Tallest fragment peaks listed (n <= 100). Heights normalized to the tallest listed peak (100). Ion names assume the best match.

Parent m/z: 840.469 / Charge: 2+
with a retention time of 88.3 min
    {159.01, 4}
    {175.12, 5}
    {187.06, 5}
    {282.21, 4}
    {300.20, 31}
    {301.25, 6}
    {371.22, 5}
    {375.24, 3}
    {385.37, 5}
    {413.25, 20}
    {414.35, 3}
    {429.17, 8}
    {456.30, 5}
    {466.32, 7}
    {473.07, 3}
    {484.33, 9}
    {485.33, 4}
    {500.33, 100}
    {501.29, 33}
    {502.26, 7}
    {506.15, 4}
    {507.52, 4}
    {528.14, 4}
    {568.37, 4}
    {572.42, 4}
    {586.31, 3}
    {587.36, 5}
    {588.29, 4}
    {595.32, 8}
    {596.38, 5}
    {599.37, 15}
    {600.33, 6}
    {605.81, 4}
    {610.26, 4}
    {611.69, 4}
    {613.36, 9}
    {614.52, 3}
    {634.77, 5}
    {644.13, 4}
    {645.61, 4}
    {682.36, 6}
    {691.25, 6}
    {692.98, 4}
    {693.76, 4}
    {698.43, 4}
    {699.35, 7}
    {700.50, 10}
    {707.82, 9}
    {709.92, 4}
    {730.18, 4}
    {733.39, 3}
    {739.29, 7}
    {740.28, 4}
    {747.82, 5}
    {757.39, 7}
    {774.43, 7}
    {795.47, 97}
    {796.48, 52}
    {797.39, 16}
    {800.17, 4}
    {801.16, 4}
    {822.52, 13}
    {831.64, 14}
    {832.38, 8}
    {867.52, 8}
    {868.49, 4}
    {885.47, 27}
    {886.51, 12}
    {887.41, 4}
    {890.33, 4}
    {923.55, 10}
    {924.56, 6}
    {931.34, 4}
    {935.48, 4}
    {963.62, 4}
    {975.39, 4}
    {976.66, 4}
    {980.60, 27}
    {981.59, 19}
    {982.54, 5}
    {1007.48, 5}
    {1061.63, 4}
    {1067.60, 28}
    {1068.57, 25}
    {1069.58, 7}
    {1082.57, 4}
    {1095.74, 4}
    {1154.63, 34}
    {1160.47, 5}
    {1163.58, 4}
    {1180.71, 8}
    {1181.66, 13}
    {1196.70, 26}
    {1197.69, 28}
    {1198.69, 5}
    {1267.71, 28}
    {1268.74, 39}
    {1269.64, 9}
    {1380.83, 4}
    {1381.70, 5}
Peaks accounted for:
  175.12 y1 +R
  500.33 y4 +PLD
  599.37 y5 +V
  698.43 y6 +V
  795.47 y7 +P
  923.55 y8 +Q
  980.60 y9 +G
  1067.60 y10 +S
  1196.70 y11 +E
  1267.71 y12 +A
  1380.83 y13 +I
  187.06 b2 +SV
  300.20 b3 +L
  413.25 b4 +I
  484.33 b5 +A
  613.36 b6 +E
  700.50 b7 +S
  757.39 b8 +G
  885.47 b9 +Q
  982.54 b10 +P
  1180.71 b12 +VV
  963.62 y9-NH3
  282.21 b3-H2O
  466.32 b5-H2O
  595.32 b6-H2O
  682.36 b7-H2O
  867.52 b9-H2O
  1163.58 b12-NH3
  456.30 a5
  831.64 parent-H2O^2
  414.35 b4 13C
  501.29 y4 13C
  600.33 y5 13C
  614.52 b6 13C
  796.48 y7 13C
  886.51 b9 13C
  924.56 y8 13C
  981.59 y9 13C
Match: SVLIAESGQPVVPLDR
Match confidence: 99%
Could also be: none
PTMs: none; Calculated mass: 1678.9254 Da; Explained intensity: 61%; Protein: Centrosomal protein 20 (CEP20, Q96NB1); Position in protein: 71-86; Protein's organism: Homo sapiens; Observed mass: 1678.923 Da; Peptide ends: one end was not made by the enzyme; Order not fixed by the main ion series: S1-V2, P13-D15

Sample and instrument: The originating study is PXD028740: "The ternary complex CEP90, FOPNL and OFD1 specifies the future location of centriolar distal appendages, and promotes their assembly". Species: Homo sapiens. Sample conditions: strain: HEK293 Flp-In T-REx; material: centrosome-nucleus complexes; extract: streptavidin pull-down (BioID). Proteolysis: trypsin. Run on Orbitrap Fusion, fragmented with CID. MS2 resolution: low (0.5 m/z tolerance).